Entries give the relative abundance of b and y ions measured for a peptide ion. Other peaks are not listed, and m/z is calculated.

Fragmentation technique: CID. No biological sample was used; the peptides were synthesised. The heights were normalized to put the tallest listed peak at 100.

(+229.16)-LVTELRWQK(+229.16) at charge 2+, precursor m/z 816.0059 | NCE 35
343.254 43 b1
376.276 35 y1
442.323 36 b2
471.303 11 b6++
480.303 25 y5++
504.334 15 y2
543.370 17 b3
544.824 7 y6++
564.342 4 b7++
595.348 4 y7++
628.372 28 b8++
644.882 22 y8++
672.413 68 b4
690.414 52 y3
785.497 100 b5
846.515 14 y4
941.598 27 b6
959.599 87 y5
1088.641 18 y6
1127.677 7 b7
1189.689 46 y7
1255.736 22 b8
1288.757 52 y8

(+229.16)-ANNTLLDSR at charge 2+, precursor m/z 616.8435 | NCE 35
245.635 3 y4++
262.151 69 y2
377.178 4 y3
529.293 2 b3
630.341 2 b4
743.425 7 b5
856.509 9 b6
932.480 1 y8
971.536 100 b7
1058.568 2 b8

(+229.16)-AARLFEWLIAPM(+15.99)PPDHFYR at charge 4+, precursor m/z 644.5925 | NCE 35
311.658 1 y4++
338.182 1 y2
417.698 3 y6++
459.274 6 b6++
466.225 31 y7++
485.251 3 y3
528.346 2 b3
539.742 2 y8++
552.314 5 b7++
553.610 3 y13+++
588.269 9 y9++
608.856 33 b8++
622.310 15 y4
623.787 16 y10++
665.398 42 b9++
680.329 1 y11++
697.706 3 b16+++
700.916 100 b10++
735.375 1 y17+++
737.337 5 y5
746.729 1 b17+++
749.443 3 b11++
759.054 1 y18+++
788.498 1 b5
801.084 2 b18+++
822.960 18 b12++
834.389 10 y6
931.442 34 y7
977.527 1 b15++
1175.530 1 y9

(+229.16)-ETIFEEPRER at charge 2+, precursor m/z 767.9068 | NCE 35
304.162 3 y2
359.213 15 b1
460.263 13 y3
557.315 53 y4
573.345 12 b3
588.804 12 y9++
616.330 10 b8++
680.851 34 b9++
686.358 24 y5
720.413 16 b4
815.401 4 y6
849.456 52 b5
962.469 10 y7
978.498 100 b6
1075.553 3 y8
1176.601 11 y9
1231.652 6 b8
1360.695 35 b9

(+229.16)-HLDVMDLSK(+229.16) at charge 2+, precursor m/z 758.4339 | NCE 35
367.229 23 b1
376.276 19 y1
463.308 16 y2
480.313 16 b2
575.323 5 y8++
576.392 82 y3
595.340 100 b3
691.419 14 y4
694.409 18 b4
822.459 24 y5
825.449 9 b5
921.528 77 y6
940.476 67 b6
1036.555 31 y7
1053.560 11 b7
1140.592 7 b8
1149.639 32 y8

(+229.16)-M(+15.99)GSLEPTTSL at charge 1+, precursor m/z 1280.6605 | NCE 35
377.206 1 b1
434.227 1 b2
518.282 4 y5
521.259 6 b3
634.343 12 b4
760.409 3 y7
763.386 100 b5
847.441 1 y8
860.439 3 b6
904.462 4 y9
961.486 13 b7
1062.534 27 b8
1149.566 48 b9

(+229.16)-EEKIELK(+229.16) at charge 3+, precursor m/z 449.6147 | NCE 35
245.184 11 y2++
308.679 2 b3++
309.705 6 y3++
365.221 24 b4++
366.247 11 y4++
376.276 72 y1
430.294 59 y5++
486.284 23 b6++
488.255 7 b2
489.360 100 y2
616.350 9 b3
618.402 39 y3
729.434 3 b4
731.486 2 y4

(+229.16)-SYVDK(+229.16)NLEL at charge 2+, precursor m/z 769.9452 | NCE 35
317.202 4 b1
480.266 5 b2
526.313 5 b5++
579.334 5 b3
583.335 22 b6++
639.877 34 b7++
694.361 48 b4
704.398 100 b8++
845.529 40 y5
960.556 8 y6
1059.625 5 y7
1222.688 5 y8

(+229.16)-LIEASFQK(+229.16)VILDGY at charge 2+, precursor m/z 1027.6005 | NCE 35
343.254 3 b1
456.338 4 b2
467.214 1 y4
580.298 2 y5
582.845 1 y8++
585.381 7 b3
656.418 4 b4
688.421 7 b8++
699.895 2 y10++
737.955 24 b9++
743.450 3 b5
794.497 19 b10++
799.935 5 y12++
851.039 31 b11++
856.477 5 y13++
890.518 5 b6
908.553 100 b12++
937.064 18 b13++
1018.577 12 b7
1036.624 1 y7
1164.683 2 y8
1311.751 3 y9
1375.835 2 b8
1398.783 3 y10
1469.820 4 y11
1474.903 3 b9
1587.987 2 b10
1598.863 4 y12
1711.947 3 y13